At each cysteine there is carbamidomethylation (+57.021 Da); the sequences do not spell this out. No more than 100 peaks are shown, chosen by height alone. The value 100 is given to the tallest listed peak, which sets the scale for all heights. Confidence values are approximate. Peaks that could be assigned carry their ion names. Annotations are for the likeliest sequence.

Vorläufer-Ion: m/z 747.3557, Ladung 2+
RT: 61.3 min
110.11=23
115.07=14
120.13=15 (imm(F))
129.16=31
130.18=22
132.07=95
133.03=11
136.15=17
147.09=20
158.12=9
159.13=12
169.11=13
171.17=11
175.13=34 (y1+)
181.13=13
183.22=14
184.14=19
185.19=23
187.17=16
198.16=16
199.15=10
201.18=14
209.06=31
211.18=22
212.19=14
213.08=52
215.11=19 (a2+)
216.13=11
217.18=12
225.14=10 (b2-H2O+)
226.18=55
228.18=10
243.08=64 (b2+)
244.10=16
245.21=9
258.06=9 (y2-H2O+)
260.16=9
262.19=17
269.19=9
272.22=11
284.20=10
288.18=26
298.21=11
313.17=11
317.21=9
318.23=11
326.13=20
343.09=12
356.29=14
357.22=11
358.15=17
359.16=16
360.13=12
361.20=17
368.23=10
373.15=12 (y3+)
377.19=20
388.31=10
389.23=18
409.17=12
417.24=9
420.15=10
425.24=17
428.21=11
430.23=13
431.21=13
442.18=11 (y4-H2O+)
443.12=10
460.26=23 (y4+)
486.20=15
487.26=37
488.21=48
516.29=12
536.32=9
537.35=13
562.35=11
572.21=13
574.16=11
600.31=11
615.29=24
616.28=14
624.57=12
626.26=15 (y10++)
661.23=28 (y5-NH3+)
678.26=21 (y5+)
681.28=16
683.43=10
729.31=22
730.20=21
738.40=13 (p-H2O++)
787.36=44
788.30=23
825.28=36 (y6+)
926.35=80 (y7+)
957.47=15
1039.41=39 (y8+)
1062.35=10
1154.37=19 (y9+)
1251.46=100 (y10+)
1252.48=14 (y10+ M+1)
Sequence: NQPDITFW[+31.9898]SPTR
Est. probability: 90%
Close rivals: none
Elemental formula: C66H96N18O22 | Precursor mass error: +1.5 ppm | Share of listed intensity explained: 28% | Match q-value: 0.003 | Source protein: Peptidase M15 (SPN3US_0158, G5DEQ1) | Location: 141-152 | Species: Salmonella phage | Precursor neutral mass: 1492.697 Da

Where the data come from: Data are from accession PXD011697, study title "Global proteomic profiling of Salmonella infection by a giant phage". Taxon: Salmonella phage SPN3US. Experimental condition: material: cells; medium: M9CA medium with glucose. Protease: trypsin. MS used: Orbitrap Fusion Lumos. Fragment m/z values are accurate only to about 0.5.